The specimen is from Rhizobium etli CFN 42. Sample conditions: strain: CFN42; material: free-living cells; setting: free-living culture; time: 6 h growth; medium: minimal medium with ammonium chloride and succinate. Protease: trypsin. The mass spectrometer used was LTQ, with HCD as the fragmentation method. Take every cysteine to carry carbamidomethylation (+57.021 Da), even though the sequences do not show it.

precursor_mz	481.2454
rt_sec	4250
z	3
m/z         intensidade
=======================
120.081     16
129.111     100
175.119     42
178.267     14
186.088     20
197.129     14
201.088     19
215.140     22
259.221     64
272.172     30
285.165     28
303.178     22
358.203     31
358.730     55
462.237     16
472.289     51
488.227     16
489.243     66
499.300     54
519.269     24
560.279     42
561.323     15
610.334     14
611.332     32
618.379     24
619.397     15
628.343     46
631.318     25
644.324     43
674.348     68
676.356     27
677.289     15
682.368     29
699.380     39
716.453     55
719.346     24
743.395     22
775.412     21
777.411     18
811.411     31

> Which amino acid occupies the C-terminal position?
Arginine, symbol R.

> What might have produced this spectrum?
FHALAAAEAAGEGAR (very high)

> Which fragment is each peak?
120.081 [F immonium], 175.119 [y1], 303.178 [y3], 489.243 [y5], 560.279 [y6], 611.332 [b6], 631.318 [y7], 682.368 [b7], 811.411 [b8]